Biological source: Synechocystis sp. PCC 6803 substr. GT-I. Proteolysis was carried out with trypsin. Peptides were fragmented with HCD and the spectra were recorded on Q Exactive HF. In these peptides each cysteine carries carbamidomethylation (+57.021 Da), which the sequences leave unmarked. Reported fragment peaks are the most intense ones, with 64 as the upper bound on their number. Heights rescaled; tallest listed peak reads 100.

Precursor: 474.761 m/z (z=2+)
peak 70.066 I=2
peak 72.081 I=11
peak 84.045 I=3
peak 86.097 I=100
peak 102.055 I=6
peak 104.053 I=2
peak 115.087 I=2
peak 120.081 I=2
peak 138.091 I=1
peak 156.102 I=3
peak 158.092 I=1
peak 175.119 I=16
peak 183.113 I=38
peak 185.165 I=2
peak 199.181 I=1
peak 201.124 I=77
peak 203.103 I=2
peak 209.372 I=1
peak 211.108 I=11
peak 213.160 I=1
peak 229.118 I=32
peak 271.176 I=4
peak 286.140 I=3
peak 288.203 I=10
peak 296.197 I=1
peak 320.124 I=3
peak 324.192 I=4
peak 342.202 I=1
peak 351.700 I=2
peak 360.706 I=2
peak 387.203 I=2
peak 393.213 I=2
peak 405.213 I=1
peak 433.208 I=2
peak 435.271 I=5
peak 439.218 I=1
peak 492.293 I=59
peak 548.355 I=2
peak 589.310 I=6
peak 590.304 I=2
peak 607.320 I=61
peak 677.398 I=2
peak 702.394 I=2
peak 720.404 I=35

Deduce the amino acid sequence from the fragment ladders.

With a charge of 2+, the precursor at m/z 474.761 amounts to 947.507 Da as a neutral molecule.

y ladder (C-terminus first), start = water + proton (19.018):
y1 175.119: +156.101 = R
y2 288.203: +113.084 = L/I
y3 435.271: +147.068 = F
y4 492.293: +57.022 = G
y5 607.320: +115.027 = D
y6 720.404: +113.084 = L/I
Taking the last y ion from MH+ leaves 228.11 = a gap that may be D + L/I, or E + V, or M + P (this step gives no order)

b-ion ladder, read starting at the N-terminus, from a single proton (1.007):
b2 229.118: +228.111 = a gap that may be D + L/I, or E + V, or M + P (this step gives no order)
b3 342.202: +113.084 = L/I

Sequence with mass gaps: [228.111 Da]LDGFLR. L stands for leucine or isoleucine, which have the same mass.

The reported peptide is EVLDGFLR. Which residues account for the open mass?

EV weighs 228.111, for the gap of 228.111.
Calculated mass 947.508 Da; observed 947.507 Da.

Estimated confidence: confident, 99%
Fragment ions:
mz,ion
72.081,imm V
84.045,imm E-18
86.097,imm L/I
102.055,a1
120.081,imm F
158.092,y1-17
175.119,y1
185.165,int VL-28
201.124,a2
211.108,b2-18
213.160,int VL
229.118,b2
271.176,y2-17
286.140,int LDG
288.203,y2
320.124,int DGF
324.192,b3-18
342.202,b3
351.700,y6-18^2
360.706,y6^2
433.208,int LDGF
435.271,y3
439.218,b4-18
492.293,y4
589.310,y5-18
607.320,y5
702.394,y6-18
720.404,y6